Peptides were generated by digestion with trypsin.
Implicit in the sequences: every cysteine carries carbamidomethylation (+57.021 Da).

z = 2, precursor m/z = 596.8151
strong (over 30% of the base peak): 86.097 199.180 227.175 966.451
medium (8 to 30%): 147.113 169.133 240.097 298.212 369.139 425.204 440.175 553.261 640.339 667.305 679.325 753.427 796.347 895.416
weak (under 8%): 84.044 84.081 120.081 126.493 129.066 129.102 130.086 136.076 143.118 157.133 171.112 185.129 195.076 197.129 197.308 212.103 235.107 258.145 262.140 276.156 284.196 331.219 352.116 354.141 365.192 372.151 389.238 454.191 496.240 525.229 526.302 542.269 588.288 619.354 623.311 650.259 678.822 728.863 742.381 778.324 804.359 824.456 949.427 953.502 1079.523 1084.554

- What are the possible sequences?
  IIAVENGAYDK
How sure: 0.99

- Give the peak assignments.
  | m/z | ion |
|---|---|
| 966.45 | y(9)+ |
| 199.18 | a(2)+ |
| 86.10 | Imm-L/I |
| 227.18 | b(2)+ |
| 895.42 | y(8)+ |
| 796.35 | y(7)+ |
| 667.31 | y(6)+ |
| 298.21 | b(3)+ |
| 425.20 | y(3)+ |
| 147.11 | y(1)+ |
| 553.26 | y(5)+ |
| 129.10 | y(1)-H2O+ |
| 84.08 | Imm-K-NH3 |
| 130.09 | y(1)-NH3+ |
| 185.13 | IA internal |
| 143.12 | AV-CO internal |
| 84.04 | Imm-E-H2O |
| 129.07 | GA internal |
| 262.14 | y(2)+ |
| 496.24 | y(4)+ |
| 157.13 | IA-CO internal |
| 136.08 | Imm-Y |
| 949.43 | y(9)-NH3+ |
| 235.11 | AY internal |
| 284.20 | IAV internal |
| 372.15 | ENGA internal |
| 171.11 | AV internal |

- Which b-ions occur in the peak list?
  b2 and b3.